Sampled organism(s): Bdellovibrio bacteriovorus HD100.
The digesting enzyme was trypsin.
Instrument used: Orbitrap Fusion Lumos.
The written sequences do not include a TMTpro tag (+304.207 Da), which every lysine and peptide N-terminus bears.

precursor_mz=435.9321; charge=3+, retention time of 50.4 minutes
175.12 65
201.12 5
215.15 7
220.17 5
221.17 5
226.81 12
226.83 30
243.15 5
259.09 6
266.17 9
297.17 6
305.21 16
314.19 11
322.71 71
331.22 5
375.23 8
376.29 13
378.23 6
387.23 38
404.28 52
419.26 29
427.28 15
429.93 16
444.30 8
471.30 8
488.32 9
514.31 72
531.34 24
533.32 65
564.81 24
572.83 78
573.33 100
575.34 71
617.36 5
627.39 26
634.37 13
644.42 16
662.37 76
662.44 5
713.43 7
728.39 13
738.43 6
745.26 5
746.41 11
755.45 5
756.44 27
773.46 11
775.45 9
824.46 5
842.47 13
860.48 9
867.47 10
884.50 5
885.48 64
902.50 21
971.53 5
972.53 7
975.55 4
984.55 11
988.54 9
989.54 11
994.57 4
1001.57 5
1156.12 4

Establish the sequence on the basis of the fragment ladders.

Precursor neutral mass is 1304.774 Da (m/z 435.9321, charge state 3+).

From the C-terminus, the y series, with water plus one proton (19.018) as its origin:
y1 175.12: +156.10 = R
y2 331.22: +156.10 = R
y3 444.30: +113.08 = L/I
y4 531.34: +87.04 = S
y5 644.42: +113.08 = L/I
y6 773.46: +129.04 = E
y7 902.50: +129.04 = E
From the last y ion to the intact peptide (MH+): 403.28 = V with the terminal +304.21

Reading the b ions from the N-terminus, with a proton (1.007) as the start:
b1 404.28: +403.27 = V with the terminal +304.21
b2 533.32: +129.04 = E
b3 662.37: +129.05 = E
b4 775.45: +113.08 = L/I

The match is the peptide VEELSLRR. Its calculated mass is 1304.774 Da. Caveat: nothing in these steps tells L from I.

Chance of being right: 99%
Matched peaks: y(1) 175.12, internal LS 201.12, internal EE 259.09, y(4)++ 266.17, tag ion 305.21, y(2)-NH3 314.19, y(5)++ 322.71, y(2) 331.22, a(1) 376.29, y(6)-H2O++ 378.23, y(6)++ 387.23, b(1) 404.28, y(3)-NH3 427.28, precursor-H2O+++ 429.93, y(3) 444.30, y(4)-NH3 514.31, y(4) 531.34, b(2) 533.32, y(5)-NH3 627.39, a(3) 634.37, y(5) 644.42, b(3) 662.37, y(6)-H2O 755.45, y(6)-NH3 756.44, y(6) 773.46, b(4) 775.45, y(7)-H2O 884.50, y(7)-NH3 885.48, y(7) 902.50